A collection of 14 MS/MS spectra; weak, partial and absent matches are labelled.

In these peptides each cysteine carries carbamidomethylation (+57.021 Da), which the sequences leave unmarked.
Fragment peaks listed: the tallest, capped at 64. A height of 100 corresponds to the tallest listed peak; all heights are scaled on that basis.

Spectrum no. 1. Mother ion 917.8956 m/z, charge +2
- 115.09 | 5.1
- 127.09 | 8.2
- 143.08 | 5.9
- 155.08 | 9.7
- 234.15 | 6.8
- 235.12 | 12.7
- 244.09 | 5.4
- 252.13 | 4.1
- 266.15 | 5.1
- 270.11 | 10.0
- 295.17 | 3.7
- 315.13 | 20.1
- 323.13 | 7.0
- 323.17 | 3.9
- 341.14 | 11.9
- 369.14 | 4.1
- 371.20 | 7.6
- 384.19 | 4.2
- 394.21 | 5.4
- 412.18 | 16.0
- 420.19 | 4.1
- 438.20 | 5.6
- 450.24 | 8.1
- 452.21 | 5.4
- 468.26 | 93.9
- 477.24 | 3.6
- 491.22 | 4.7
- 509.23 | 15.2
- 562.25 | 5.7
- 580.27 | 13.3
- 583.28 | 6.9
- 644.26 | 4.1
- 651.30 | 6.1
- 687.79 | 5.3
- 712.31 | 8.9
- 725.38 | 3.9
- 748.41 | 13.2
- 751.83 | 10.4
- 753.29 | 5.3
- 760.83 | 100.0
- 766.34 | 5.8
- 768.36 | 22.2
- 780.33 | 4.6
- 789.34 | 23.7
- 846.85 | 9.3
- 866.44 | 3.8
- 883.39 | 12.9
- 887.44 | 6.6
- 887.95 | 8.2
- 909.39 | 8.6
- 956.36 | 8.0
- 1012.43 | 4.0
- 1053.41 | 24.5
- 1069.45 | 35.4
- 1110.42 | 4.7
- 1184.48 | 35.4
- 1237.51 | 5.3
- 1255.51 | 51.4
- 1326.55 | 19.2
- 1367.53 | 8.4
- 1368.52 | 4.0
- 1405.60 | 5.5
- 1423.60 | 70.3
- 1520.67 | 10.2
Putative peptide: AADGPPAADGEDGQDPHSK (confident, 99%)
Fragment ions: 115.09: a2; 127.09: internal GP-CO; 143.08: b2; 155.08: internal GP; 234.15: y2; 235.12: internal PH; 244.09: internal QD; 252.13: internal GPP; 266.15: internal PPA; 270.11: internal DGP; 315.13: b4; 323.17: internal GPPA; 341.14: internal QDP; 371.20: y3; 384.19: a5; 412.18: b5; 450.24: y4-H2O; 452.21: internal PPAAD; 468.26: y4; 491.22: b6-H2O; 509.23: b6; 580.27: b7; 583.28: y5; 651.30: b8; 712.31: y14++; 751.83: y15-H2O++; 760.83: y15++; 768.36: y7; 780.33: y16-H2O++; 789.34: y16++; 846.85: y17++; 883.39: y8; 1012.43: y9; 1069.45: y10; 1184.48: y11; 1237.51: y12-H2O; 1255.51: y12; 1326.55: y13; 1367.53: b15; 1405.60: y14-H2O; 1423.60: y14; 1520.67: y15

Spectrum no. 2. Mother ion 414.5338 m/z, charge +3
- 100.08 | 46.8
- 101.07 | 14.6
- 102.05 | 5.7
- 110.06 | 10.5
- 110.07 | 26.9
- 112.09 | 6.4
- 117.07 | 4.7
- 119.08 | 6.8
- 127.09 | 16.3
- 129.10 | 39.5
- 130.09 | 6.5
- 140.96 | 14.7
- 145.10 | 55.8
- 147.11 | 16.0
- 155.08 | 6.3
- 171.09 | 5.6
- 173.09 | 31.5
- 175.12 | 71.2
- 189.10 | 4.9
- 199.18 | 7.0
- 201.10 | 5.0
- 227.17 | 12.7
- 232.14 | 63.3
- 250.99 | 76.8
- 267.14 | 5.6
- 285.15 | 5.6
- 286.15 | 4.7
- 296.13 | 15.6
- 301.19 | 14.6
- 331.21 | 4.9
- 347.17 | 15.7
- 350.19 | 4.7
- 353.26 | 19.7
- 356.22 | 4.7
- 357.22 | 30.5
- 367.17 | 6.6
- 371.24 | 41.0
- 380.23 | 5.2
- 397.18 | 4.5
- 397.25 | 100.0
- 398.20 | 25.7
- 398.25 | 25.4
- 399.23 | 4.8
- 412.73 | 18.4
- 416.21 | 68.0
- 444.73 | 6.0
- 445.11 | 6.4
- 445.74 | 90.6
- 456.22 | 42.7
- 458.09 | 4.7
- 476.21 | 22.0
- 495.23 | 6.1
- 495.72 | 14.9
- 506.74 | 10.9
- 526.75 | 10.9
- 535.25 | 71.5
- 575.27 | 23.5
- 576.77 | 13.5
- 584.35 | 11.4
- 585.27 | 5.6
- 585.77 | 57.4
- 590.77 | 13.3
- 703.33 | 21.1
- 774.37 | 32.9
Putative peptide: ATGTHAQVEDGR (confident, 99%)
Fragment ions: 101.07: imm. Q; 102.05: imm. E; 110.07: imm. H; 112.09: imm. R-NH3; 145.10: a2; 155.08: b2-H2O; 173.09: b2; 175.12: y1; 232.14: y2; 296.13: internal GTH; 347.17: y3; 367.17: internal GTHA; 456.22: y8++; 476.21: y4; 506.74: y9++; 535.25: y10++; 575.27: y5; 576.77: y11-H2O++; 585.77: y11++; 703.33: y6; 774.37: y7

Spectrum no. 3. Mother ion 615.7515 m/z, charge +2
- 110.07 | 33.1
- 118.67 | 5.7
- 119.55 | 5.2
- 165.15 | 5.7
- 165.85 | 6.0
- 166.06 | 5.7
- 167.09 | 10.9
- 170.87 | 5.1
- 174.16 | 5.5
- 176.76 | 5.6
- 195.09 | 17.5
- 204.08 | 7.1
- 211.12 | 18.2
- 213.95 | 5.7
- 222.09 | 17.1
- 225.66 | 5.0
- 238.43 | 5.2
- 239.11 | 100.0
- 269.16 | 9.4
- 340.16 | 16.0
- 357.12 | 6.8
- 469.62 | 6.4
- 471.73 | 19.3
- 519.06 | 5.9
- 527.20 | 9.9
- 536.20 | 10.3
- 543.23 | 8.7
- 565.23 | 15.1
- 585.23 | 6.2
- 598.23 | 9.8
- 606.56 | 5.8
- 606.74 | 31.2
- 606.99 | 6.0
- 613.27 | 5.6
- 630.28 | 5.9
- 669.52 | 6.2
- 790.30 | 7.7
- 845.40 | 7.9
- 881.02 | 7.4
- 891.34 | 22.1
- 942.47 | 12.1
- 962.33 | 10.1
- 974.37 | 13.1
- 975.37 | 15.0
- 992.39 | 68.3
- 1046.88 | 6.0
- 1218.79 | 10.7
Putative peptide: THTTCSCNHL (confident, 99%)
Fragment ions: 110.07: imm. H; 211.12: a2; 239.11: b2; 269.16: y2; 340.16: b3; 543.23: y4; 565.23: y9++; 606.74: precursor-H2O++; 790.30: y6; 891.34: y7; 962.33: b8; 974.37: y8-H2O; 975.37: y8-NH3; 992.39: y8

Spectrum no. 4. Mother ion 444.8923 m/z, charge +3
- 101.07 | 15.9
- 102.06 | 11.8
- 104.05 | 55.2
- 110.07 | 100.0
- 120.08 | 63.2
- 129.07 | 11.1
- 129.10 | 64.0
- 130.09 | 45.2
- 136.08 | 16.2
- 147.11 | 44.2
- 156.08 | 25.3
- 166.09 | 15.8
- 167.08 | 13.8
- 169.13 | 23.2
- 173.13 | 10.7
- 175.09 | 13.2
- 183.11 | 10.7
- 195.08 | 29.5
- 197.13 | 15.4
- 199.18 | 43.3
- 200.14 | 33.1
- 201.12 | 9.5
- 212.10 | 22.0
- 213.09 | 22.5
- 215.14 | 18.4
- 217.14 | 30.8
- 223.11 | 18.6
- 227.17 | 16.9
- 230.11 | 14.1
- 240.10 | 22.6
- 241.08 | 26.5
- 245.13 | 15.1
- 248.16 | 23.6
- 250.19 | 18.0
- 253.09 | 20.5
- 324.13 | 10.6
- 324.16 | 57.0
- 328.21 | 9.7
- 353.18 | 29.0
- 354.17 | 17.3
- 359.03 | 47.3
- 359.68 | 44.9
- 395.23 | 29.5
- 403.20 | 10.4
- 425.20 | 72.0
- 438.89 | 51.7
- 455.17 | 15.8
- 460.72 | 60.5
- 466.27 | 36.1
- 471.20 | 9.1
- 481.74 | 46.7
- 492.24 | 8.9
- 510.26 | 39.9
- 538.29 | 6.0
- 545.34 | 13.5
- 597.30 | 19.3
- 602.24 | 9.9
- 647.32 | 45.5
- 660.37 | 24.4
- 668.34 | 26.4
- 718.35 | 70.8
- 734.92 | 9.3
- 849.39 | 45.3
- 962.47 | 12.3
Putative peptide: QELLMAHDFTK (confident, 99%)
Fragment ions: 101.07: a1; 102.06: imm. E; 104.05: imm. M; 110.07: imm. H; 120.08: imm. F; 129.10: y1-H2O; 130.09: y1-NH3; 147.11: y1; 199.18: internal LL-CO; 217.14: internal LM-CO; 227.17: internal LL; 230.11: a2; 240.10: b2-H2O; 241.08: b2-NH3; 245.13: internal LM; 248.16: y2; 253.09: internal HD; 324.13: internal AHD; 324.16: y5++; 353.18: b3-H2O; 354.17: b3-NH3; 359.68: y6++; 395.23: y3; 403.20: b7-H2O++; 425.20: y7++; 438.89: precursor-H2O+++; 455.17: internal MAHD; 460.72: b8-H2O++; 466.27: b4-H2O; 471.20: internal AHDF; 481.74: y8++; 492.24: y4-H2O; 510.26: y4; 538.29: y9++; 597.30: b5-H2O; 647.32: y5; 668.34: b6-H2O; 718.35: y6; 849.39: y7; 962.47: y8

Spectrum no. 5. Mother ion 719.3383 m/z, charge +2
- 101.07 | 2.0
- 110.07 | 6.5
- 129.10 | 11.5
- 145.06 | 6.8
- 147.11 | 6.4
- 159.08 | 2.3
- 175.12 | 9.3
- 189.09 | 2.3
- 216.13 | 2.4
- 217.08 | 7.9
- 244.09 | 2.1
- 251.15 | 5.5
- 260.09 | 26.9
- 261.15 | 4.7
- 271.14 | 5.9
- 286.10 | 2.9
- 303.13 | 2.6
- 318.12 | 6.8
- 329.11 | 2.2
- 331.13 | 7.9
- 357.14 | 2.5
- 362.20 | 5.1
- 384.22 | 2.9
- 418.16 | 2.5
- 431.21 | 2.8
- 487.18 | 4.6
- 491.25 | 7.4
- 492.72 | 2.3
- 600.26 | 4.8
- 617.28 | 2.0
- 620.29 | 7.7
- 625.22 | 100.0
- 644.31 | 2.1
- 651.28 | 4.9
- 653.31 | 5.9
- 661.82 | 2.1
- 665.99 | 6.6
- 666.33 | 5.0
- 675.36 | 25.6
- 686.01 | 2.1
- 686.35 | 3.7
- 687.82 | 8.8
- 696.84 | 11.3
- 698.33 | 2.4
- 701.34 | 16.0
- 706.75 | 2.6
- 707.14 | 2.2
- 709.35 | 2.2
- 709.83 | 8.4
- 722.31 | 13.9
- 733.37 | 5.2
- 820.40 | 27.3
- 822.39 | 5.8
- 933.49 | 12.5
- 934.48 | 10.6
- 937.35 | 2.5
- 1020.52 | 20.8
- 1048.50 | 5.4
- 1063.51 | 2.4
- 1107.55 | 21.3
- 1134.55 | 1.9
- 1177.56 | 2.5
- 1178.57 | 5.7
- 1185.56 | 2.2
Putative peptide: SGDASSLSIEETNK (confident, 99%)
Fragment ions: 129.10: y1-H2O; 145.06: b2; 147.11: y1; 244.09: internal GDA; 260.09: b3; 261.15: y2; 303.13: a4; 331.13: b4; 362.20: y3; 418.16: b5; 487.18: b6-H2O; 491.25: y4; 600.26: b7-H2O; 620.29: y5; 733.37: y6; 820.40: y7; 933.49: y8; 1020.52: y9; 1107.55: y10

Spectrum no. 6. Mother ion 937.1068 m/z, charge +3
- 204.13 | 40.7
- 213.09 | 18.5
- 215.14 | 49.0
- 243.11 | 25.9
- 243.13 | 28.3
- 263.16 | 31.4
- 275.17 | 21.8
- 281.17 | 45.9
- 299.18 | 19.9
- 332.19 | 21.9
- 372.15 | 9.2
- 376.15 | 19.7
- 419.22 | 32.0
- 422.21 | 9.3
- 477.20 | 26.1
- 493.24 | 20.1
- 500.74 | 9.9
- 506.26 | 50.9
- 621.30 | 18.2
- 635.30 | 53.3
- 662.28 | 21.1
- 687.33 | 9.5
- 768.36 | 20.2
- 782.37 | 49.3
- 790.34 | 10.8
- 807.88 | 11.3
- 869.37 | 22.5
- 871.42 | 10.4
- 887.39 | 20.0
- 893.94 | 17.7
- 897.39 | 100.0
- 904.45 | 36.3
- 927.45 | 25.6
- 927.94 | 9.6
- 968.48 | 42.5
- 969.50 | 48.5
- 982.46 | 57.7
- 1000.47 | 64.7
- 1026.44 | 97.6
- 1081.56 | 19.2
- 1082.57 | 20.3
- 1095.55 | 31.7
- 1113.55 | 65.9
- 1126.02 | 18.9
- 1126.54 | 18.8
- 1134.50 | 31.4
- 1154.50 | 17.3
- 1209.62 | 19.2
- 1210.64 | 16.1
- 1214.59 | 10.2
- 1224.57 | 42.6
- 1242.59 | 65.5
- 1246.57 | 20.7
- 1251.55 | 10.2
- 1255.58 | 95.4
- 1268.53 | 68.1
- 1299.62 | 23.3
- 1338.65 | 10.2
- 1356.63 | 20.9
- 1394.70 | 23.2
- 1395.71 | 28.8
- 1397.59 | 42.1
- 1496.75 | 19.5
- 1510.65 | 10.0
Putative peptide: [Acetyl]-EKEIETYHNLLEGGQEDFESSGAGK (likely, 80%) or EK[Acetyl]EIETYHNLLEGGQEDFESSGAGK (unlikely, 5%)
These differ only in where the modification sits.
Fragment ions for the first candidate: 204.13: y2; 215.14: internal EI-CO; 243.11: internal GGQ; 243.13: internal EI; 275.17: y3; 332.19: y4; 372.15: internal EGGQ; 419.22: y5; 506.26: y6; 635.30: y7; 782.37: y8; 897.39: y9; 1026.44: y10; 1134.50: y21++; 1154.50: y11; 1246.57: y23-H2O++; 1255.58: y23++; 1268.53: y13; 1299.62: b10; 1394.70: b11-H2O; 1395.71: b11-H2O M+1; 1397.59: y14; 1510.65: y15

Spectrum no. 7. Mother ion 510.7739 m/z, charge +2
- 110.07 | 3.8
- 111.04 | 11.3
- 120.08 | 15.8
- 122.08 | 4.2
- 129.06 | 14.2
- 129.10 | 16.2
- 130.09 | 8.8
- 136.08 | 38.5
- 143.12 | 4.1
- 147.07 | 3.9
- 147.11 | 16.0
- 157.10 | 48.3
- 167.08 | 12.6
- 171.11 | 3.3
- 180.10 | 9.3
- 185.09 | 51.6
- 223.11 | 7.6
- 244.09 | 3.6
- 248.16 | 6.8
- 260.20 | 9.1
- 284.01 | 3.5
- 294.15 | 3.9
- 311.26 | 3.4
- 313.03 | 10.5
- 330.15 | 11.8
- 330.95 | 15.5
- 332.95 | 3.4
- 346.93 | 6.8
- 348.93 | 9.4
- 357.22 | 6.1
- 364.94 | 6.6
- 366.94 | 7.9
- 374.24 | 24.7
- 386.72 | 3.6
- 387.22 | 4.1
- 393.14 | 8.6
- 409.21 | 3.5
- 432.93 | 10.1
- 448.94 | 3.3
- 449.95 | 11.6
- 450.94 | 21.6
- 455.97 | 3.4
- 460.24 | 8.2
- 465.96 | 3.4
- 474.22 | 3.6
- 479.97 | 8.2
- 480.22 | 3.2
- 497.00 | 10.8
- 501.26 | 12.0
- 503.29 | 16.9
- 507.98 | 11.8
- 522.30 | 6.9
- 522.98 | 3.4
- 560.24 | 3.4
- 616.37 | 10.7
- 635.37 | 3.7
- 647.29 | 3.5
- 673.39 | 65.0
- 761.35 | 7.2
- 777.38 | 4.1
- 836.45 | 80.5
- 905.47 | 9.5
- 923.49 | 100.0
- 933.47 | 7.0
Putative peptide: PSYGLENLK (confident, 99%)
Fragment ions: 129.10: y1-H2O; 130.09: y1-NH3; 136.08: imm. Y; 143.12: internal GL-CO; 147.11: y1; 157.10: a2; 167.08: b2-H2O; 171.11: internal GL; 185.09: b2; 244.09: internal EN; 260.20: y2; 330.15: b3-H2O; 357.22: y3-NH3; 374.24: y3; 503.29: y4; 616.37: y5; 673.39: y6; 761.35: b7; 836.45: y7; 905.47: y8-H2O; 923.49: y8

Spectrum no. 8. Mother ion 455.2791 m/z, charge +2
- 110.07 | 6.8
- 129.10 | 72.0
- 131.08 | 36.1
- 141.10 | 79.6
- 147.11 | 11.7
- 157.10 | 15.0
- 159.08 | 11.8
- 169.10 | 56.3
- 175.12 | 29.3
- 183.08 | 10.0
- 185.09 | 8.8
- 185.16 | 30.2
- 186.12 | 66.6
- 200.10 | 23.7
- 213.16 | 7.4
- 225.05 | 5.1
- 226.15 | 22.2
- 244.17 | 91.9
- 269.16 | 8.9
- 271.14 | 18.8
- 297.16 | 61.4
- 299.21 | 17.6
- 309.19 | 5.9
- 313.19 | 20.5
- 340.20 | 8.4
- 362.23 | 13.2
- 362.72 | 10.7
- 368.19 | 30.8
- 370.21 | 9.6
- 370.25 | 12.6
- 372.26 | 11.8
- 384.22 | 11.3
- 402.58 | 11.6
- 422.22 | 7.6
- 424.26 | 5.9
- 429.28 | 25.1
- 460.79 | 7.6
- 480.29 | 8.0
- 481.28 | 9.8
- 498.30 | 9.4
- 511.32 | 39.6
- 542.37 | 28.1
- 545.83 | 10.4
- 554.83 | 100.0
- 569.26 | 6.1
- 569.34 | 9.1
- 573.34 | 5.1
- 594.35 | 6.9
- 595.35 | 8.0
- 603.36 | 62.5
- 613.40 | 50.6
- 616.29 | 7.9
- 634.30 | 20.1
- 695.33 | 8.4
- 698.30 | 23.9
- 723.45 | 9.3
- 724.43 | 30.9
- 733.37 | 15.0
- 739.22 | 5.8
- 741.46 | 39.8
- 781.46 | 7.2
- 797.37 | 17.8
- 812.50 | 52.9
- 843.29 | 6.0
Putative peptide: PAQALGKPK (confident, 99%)
Fragment ions: 129.10: y1-H2O; 141.10: a2; 147.11: y1; 169.10: b2; 186.12: internal GK; 200.10: internal AQ; 226.15: y2-H2O; 244.17: y2; 269.16: a3; 271.14: internal AQA; 297.16: b3; 299.21: internal LGK; 313.19: internal QAL; 340.20: a4; 362.72: y7-NH3++; 368.19: b4; 370.21: internal QALG; 370.25: internal ALGK; 372.26: y3; 384.22: internal AQAL; 429.28: y4; 481.28: b5; 542.37: y5; 613.40: y6; 724.43: y7-NH3; 741.46: y7; 812.50: y8

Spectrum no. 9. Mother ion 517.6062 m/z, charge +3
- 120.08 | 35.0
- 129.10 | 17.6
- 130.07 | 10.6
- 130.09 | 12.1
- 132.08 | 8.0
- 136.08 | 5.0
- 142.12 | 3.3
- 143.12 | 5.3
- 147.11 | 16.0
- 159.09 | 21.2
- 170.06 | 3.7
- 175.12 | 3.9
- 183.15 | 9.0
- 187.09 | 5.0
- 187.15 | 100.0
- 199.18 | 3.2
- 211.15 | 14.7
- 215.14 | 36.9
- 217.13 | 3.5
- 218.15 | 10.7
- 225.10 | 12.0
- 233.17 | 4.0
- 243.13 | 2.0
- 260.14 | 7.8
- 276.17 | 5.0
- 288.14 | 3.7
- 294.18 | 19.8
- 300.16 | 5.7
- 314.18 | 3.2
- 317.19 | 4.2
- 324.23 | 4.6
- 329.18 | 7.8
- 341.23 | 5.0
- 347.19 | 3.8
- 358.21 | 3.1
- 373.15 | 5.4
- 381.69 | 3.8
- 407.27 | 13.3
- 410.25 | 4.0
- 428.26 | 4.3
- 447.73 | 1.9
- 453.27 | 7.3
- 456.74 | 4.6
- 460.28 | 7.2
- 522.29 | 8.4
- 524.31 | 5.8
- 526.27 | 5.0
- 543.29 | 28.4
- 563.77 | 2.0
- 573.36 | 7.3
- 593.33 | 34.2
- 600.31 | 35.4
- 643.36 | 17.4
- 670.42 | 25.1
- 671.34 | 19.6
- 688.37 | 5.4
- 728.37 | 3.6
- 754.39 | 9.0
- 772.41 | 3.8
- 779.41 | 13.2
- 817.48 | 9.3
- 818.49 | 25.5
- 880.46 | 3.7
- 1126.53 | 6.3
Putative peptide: RLASDGATWADIFK (confident, 99%)
Fragment ions: 120.08: imm. F; 129.10: y1-H2O; 130.09: y1-NH3; 147.11: y1; 159.09: imm. W; 260.14: internal TW-CO; 276.17: y2-H2O; 288.14: internal TW; 294.18: y2; 300.16: internal ADI; 341.23: b3; 373.15: internal WAD; 381.69: y6-NH3++; 407.27: y3; 410.25: b4-H2O; 428.26: b4; 522.29: y4; 526.27: b5-NH3; 543.29: b5; 563.77: b11-H2O++; 593.33: y5; 600.31: b6; 643.36: a7; 671.34: b7; 754.39: b8-H2O; 779.41: y6; 880.46: y7; 1126.53: b11-H2O

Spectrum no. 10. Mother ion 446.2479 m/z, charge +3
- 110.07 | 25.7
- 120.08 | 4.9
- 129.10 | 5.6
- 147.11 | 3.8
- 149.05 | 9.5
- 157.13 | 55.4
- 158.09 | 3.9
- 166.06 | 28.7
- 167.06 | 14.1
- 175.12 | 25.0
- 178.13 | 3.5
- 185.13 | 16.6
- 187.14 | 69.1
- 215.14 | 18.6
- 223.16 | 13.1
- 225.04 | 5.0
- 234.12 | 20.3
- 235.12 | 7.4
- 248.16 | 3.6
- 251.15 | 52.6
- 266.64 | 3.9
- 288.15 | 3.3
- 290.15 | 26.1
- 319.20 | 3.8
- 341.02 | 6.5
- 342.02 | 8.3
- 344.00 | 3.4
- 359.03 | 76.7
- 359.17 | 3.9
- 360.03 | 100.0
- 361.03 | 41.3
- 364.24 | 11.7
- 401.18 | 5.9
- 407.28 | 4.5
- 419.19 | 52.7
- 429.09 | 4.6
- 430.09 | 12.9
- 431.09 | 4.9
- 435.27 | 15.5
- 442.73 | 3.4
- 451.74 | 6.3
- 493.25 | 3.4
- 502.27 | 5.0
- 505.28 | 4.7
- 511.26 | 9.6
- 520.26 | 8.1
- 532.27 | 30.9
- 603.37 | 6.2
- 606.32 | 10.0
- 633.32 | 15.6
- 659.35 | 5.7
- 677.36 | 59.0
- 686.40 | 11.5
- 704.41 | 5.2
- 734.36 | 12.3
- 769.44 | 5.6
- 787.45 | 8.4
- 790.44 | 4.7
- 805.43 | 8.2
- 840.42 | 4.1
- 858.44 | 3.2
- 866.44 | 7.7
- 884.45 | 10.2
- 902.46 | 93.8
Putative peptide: ALIHPATTLEDR (confident, 99%)
Fragment ions: 110.07: imm. H; 157.13: a2; 158.09: y1-NH3; 175.12: y1; 185.13: b2; 187.14: internal TL-CO; 215.14: internal TL; 223.16: internal IH-CO; 235.12: internal HP; 251.15: internal IH; 266.64: y4++; 290.15: y2; 359.17: y6-NH3++; 364.24: internal LIH; 401.18: y3-H2O; 407.28: a4; 419.19: y3; 435.27: b4; 442.73: y8-H2O++; 451.74: y8++; 511.26: y9-H2O++; 520.26: y9++; 532.27: y4; 603.37: b6; 633.32: y5; 686.40: b7-H2O; 704.41: b7; 734.36: y6; 787.45: b8-H2O; 884.45: y8-H2O; 902.46: y8

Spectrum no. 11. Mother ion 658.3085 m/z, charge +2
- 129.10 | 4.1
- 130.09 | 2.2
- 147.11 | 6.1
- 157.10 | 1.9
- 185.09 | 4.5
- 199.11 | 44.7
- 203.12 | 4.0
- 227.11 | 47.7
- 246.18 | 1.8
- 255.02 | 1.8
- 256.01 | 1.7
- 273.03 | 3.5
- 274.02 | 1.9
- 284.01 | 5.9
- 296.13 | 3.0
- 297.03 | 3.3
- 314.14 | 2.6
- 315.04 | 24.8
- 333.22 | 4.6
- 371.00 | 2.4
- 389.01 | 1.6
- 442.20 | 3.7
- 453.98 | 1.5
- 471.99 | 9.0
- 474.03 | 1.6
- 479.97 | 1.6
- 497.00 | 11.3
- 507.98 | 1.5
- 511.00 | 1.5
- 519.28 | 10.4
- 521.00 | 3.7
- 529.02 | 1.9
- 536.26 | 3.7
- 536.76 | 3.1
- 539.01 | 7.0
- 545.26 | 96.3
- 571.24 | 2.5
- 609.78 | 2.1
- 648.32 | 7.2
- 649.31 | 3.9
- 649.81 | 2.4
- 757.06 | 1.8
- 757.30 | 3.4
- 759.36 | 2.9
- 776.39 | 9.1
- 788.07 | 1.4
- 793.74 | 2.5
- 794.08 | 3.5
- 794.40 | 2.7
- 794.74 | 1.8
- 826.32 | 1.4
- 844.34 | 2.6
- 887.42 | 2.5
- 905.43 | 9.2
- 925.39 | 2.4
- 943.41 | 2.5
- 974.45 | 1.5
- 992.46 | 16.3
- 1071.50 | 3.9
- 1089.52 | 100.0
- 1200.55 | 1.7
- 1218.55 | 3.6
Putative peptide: PEPSEQEGESVK (confident, 99%)
Fragment ions: 129.10: y1-H2O; 130.09: y1-NH3; 147.11: y1; 157.10: internal PS-CO; 185.09: internal PS; 199.11: a2; 227.11: b2; 246.18: y2; 296.13: internal EPS-H2O; 314.14: internal EPS; 333.22: y3; 442.20: internal PSEQ; 519.28: y5; 536.26: y10-H2O++; 545.26: y10++; 571.24: internal PSEQE; 609.78: y11++; 648.32: y6; 759.36: y7-NH3; 776.39: y7; 887.42: y8-H2O; 905.43: y8; 974.45: y9-H2O; 992.46: y9; 1071.50: y10-H2O; 1089.52: y10; 1200.55: y11-H2O

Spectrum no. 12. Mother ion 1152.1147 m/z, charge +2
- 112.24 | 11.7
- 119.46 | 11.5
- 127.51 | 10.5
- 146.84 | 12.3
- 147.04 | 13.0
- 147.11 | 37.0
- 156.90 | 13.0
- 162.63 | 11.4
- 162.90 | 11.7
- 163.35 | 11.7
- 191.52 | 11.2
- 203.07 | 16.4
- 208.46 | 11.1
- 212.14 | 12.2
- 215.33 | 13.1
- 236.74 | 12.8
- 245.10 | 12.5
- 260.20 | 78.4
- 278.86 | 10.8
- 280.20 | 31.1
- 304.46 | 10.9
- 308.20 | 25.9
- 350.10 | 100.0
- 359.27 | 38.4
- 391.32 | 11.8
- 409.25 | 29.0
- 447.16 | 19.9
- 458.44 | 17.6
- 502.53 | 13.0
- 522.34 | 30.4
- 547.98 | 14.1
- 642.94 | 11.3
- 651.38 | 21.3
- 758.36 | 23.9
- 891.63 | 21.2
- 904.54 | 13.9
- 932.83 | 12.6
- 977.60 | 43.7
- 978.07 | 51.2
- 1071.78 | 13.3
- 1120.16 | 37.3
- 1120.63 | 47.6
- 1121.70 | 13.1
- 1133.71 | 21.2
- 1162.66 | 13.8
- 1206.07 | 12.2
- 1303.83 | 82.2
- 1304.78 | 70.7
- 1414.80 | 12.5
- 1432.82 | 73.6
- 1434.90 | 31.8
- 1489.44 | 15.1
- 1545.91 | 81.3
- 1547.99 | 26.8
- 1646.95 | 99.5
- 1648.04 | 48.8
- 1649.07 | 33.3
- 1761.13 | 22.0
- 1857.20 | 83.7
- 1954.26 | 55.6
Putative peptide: SDM[Oxidation]PPLTLEGIQDRVLYVLK (confident, 99%)
Fragment ions: 147.11: y1; 203.07: b2; 260.20: y2; 308.20: internal PPL; 350.10: b3; 359.27: y3; 409.25: internal PPLT; 447.16: b4; 522.34: y4; 1414.80: y12-H2O; 1432.82: y12; 1545.91: y13; 1646.95: y14

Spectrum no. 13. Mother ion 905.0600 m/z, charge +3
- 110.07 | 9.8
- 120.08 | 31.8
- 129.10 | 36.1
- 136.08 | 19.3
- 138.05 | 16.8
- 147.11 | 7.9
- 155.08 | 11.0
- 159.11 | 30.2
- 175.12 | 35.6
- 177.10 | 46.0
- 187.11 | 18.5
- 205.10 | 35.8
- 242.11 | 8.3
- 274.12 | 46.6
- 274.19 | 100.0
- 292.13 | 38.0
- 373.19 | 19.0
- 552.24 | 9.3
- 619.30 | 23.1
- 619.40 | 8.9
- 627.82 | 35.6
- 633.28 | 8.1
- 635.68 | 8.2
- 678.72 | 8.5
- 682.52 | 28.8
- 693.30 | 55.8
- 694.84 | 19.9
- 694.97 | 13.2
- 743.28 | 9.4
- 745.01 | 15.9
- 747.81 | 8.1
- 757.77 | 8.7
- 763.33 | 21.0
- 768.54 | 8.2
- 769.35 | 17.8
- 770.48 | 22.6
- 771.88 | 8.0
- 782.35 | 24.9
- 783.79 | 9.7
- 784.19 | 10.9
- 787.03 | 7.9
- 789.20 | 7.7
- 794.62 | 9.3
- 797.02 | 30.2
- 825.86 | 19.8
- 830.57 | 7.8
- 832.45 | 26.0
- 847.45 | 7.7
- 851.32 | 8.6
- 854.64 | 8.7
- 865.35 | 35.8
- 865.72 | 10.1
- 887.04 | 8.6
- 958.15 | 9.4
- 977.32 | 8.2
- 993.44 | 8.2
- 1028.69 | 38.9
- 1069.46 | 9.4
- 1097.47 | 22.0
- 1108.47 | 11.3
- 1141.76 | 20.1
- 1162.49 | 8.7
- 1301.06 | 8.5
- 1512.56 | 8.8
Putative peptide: GFSVEGPSQAKIECDDKGDGSCDVR (probable, 90%)
Fragment ions: 120.08: imm. F; 175.12: y1; 177.10: a2; 205.10: b2; 242.11: internal GPS; 274.12: b3-H2O; 274.19: y2; 292.13: b3; 373.19: b4-H2O; 693.30: y6; 865.35: y8; 993.44: y9; 1097.47: y20++; 1108.47: y10; 1512.56: y13

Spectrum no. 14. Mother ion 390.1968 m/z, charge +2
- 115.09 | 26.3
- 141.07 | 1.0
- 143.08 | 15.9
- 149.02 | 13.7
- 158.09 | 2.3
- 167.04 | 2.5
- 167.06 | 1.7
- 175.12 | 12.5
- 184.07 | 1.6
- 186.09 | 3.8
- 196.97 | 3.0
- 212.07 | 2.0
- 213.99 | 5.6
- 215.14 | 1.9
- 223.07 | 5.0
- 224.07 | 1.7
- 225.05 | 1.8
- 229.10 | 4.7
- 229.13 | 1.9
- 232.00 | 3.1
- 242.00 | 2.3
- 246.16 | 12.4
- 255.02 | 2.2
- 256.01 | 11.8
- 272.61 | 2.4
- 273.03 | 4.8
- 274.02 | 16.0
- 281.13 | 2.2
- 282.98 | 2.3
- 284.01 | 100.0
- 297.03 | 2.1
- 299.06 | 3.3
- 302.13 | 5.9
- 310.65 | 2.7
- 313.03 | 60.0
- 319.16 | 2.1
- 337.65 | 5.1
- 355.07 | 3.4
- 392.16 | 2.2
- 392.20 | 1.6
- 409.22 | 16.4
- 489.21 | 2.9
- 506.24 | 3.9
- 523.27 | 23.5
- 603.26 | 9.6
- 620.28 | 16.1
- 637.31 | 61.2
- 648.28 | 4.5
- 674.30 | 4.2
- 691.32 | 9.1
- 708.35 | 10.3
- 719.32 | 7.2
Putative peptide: AANNYAR (confident, 99%)
Fragment ions: 115.09: a2; 143.08: b2; 158.09: y1-NH3; 175.12: y1; 186.09: internal AN; 229.10: internal NN; 229.13: a3; 246.16: y2; 310.65: y5-NH3++; 319.16: y5++; 392.16: internal NNY; 392.20: y3-NH3; 409.22: y3; 506.24: y4-NH3; 523.27: y4; 620.28: y5-NH3; 637.31: y5; 691.32: y6-NH3; 708.35: y6

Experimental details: The sample was prepared from Homo sapiens. Which fragmentation method? HCD.